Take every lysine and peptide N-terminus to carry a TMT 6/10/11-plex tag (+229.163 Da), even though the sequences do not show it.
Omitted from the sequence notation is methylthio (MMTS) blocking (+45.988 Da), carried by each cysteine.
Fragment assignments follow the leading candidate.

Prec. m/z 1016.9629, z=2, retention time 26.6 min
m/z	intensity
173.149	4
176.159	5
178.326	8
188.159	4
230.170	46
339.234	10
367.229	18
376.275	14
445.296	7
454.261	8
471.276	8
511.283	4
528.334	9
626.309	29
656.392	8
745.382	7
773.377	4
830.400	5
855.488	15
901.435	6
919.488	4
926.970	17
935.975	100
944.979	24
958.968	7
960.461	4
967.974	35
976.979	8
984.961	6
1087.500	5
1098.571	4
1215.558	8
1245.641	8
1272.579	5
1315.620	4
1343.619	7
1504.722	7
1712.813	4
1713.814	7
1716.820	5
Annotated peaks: cleaved tag (230.170); a(1) (339.234); b(1) (367.229); y(1) (376.275); y(2)-98 (445.296); b(2) (454.261); b(3) (511.283); b(4) (626.309); a(5) (745.382); b(5) (773.377); b(6) (830.400); b(7) (901.435); y(7)-98 (919.488); parent-98^2+ (967.974); parent-64^2+ (984.961); b(9) (1087.500); b(10) (1215.558); b(11) (1272.579); a(12) (1315.620); b(12) (1343.619)
Best match: HSGDFGADAQGAM[Oxidation]S[Phospho]K (secure, 99%)
Molecular formula: C76[13C]8H132N21[15N]2O31PS | Error: -0.7 ppm | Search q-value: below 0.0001 | Observed mass: 2031.911 Da | Order not fixed by the main ion series: D8-A9, M13-S14

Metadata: Source organism: Mus musculus. The protein sample was treated with trypsin for digestion. Measurements were performed with Orbitrap Fusion Lumos as the instrument.